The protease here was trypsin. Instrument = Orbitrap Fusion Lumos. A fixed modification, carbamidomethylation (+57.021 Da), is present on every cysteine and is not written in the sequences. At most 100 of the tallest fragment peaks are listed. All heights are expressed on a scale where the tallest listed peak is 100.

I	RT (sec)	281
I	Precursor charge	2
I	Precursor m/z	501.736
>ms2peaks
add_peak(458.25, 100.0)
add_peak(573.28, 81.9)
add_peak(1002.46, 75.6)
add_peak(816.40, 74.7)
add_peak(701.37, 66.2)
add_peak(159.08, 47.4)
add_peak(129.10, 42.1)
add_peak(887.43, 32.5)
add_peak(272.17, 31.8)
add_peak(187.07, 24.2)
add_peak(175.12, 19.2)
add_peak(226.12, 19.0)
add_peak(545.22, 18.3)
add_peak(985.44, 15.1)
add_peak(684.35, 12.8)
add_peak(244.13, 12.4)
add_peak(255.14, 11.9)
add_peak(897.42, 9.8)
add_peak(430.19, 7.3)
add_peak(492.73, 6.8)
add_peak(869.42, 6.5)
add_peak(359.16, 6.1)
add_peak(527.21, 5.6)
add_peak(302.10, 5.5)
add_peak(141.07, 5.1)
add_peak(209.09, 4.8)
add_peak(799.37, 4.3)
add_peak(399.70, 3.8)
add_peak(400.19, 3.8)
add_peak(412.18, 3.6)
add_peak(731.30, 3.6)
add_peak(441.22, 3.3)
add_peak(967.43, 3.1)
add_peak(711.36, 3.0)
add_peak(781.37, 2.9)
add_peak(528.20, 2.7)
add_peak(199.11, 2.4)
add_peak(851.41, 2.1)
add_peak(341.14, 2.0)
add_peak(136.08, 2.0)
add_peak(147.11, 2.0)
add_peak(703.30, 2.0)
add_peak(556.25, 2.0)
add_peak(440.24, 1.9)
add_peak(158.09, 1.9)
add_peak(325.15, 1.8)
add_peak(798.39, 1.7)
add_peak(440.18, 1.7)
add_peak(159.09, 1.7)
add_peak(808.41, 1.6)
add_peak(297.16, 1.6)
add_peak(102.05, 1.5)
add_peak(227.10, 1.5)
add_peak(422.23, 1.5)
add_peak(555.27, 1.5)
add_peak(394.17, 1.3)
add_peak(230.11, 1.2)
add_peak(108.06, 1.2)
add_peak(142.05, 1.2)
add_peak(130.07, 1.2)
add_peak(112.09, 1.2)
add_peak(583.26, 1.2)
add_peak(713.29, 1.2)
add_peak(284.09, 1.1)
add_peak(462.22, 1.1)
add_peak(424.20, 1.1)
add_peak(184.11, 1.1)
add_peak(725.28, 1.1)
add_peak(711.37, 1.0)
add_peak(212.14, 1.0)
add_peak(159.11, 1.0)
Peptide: DADKDWPR
Probability correct: 99%
Close rivals: none found
Mods: none
Theoretical neutral mass: 1001.4567 Da
Intensity explained: 83%
Backbone bonds with an ion: 7 of 7
What each peak is: y1 at 175.12 | y2 at 272.17 | y3 at 458.25 | y4 at 573.28 | y5 at 701.37 | y6 at 816.40 | y7 at 887.43 | b2 at 187.07 | b3 at 302.10 | b4 at 430.19 | b5 at 545.22 | b6 at 731.30 | y1-NH3 at 158.09 | y2-NH3 at 255.14 | y3-H2O at 440.24 | y3-NH3 at 441.22 | y4-H2O at 555.27 | y4-NH3 at 556.25 | y5-NH3 at 684.35 | y6-H2O at 798.39 | y6-NH3 at 799.37 | y6-H2O(2+) at 399.70 | y6-NH3(2+) at 400.19 | y7-H2O at 869.42 | b3-H2O at 284.09 | b4-H2O at 412.18 | b5-H2O at 527.21 | b6-H2O at 713.29 | a2 at 159.08 | a6 at 703.30 | p-H2O(2+) at 492.73 | p at 1002.46 | int DK at 244.13 | int DKD at 359.16 | immonium R-NH3 at 112.09 | immonium W at 159.09